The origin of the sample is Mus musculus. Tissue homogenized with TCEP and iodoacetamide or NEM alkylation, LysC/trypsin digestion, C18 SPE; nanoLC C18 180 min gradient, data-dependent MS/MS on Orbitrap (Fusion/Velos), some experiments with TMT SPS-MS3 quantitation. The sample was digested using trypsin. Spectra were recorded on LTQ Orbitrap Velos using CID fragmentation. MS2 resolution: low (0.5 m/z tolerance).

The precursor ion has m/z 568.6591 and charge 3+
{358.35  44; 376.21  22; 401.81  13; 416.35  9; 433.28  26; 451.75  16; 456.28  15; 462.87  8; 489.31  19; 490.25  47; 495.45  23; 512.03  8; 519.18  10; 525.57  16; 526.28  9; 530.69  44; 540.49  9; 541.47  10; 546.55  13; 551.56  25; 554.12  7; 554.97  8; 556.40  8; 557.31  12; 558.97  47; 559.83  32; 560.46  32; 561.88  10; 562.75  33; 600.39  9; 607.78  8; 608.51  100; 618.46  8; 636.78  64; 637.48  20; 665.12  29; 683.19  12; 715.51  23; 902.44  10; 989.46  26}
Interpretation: [TMT6plex]-IGNMWASPELK[TMT6plex] (99%)
Molecular formula: C72[13C]8H128N16[15N]2O20S
Precursor mass error: +4.3 ppm
Cleavages seen: 7 of 10
From protein: Protein transport protein Sec16A (Sec16a, E9QAT4)
Organism: Mus musculus
Stretches of unproven order: I1-M4
What each peak is:
* 358.35 = y4++ or y1-H2O+
* 376.21 = y1+
* 401.81 = y5++
* 416.35 = b5++
* 451.75 = b6++
* 489.31 = y2+
* 495.45 = b7++
* 530.69 = y7++
* 562.75 = parent-H2O+++
* 600.39 = y3-H2O+
* 608.51 = b9++
* 618.46 = y3+
* 665.12 = b10++
* 715.51 = y4+
* 902.44 = b6+
* 989.46 = b7+